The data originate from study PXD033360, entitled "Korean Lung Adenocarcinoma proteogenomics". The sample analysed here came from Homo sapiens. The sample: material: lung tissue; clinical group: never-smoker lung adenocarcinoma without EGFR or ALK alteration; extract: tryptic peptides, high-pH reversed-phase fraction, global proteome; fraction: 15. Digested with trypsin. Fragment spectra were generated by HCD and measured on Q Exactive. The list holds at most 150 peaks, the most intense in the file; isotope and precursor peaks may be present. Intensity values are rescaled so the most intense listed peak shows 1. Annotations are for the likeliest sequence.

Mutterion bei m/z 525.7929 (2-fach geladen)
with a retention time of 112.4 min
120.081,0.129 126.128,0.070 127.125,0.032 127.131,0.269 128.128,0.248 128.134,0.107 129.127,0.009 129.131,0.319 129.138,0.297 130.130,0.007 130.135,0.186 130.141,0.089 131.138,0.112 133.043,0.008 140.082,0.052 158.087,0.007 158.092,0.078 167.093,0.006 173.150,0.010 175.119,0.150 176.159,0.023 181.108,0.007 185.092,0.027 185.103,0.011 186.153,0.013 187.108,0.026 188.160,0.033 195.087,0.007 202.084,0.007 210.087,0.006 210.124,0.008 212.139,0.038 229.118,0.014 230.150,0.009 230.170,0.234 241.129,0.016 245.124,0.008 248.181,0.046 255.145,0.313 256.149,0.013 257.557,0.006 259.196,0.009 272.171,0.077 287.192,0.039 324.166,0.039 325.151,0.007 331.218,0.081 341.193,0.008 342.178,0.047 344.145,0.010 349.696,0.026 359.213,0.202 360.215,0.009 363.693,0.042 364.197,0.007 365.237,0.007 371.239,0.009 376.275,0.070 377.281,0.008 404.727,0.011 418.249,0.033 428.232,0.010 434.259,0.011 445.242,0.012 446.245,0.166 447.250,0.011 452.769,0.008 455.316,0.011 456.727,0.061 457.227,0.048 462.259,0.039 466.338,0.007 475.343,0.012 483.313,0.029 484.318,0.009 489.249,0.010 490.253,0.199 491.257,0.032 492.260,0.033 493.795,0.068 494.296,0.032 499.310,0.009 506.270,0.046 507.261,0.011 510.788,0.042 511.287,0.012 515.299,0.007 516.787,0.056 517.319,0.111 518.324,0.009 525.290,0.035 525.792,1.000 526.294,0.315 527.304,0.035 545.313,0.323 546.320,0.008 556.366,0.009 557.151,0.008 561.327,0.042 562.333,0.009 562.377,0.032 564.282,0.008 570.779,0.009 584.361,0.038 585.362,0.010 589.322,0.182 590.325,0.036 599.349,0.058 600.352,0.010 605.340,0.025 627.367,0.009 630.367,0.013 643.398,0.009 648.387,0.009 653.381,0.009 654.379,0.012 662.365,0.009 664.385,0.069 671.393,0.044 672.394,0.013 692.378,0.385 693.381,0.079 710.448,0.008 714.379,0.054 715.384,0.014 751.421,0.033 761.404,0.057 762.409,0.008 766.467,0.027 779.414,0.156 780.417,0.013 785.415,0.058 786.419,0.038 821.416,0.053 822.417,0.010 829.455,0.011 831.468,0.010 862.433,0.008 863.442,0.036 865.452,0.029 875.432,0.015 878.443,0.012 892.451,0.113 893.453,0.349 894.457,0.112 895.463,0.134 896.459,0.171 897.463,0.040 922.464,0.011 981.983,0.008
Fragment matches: imm(F) 120.08, tag reporter 126.13, tag reporter 127.13, tag reporter 127.13, tag reporter 128.13, tag reporter 128.13, tag reporter 129.13, tag reporter 129.13, tag reporter 129.14, tag reporter 130.13, tag reporter 130.14, tag reporter 130.14, tag reporter 131.14, y(1)-17 158.09, y(1) 175.12, internal SP 185.09, internal SV 187.11, tag ion 230.17, y(4)-17^2 245.12, y(2)-17 255.15, y(2)-17 M+1 256.15, y(2) 272.17, a(1) 331.22, y(3)-18 341.19, y(3)-17 342.18, b(1) 359.21, b(1) M+1 360.22, a(2) 418.25, b(2)-18 428.23, b(2) 446.25, b(2) M+1 447.25, y(4)-17 489.25, y(4) 506.27, prec-18^2 516.79, a(3) 517.32, a(3) M+1 518.32, prec^2 525.79, prec^2 M+1 526.29, b(3) 545.31, b(3) M+1 546.32, y(5) 605.34, a(4) 664.39, b(4) 692.38, b(4) M+1 693.38, a(5) 751.42, b(5)-18 761.40, b(5)-18 M+1 762.41, b(5) 779.41, b(5) M+1 780.42
Rank 1: [TMT6plex]-ESVFSPR
ID confidence: 0.98
Modified residues: a TMT 6/10/11-plex tag on the N-terminus; Calculated monoisotopic mass: 1049.5708 Da; Mass error: +0.4 ppm; Explained intensity: 65%; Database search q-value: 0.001; From protein: Lysosome-associated membrane glycoprotein 3 (LAMP3, Q9UQV4); Taxon: Homo sapiens; Residues the ladder does not order: none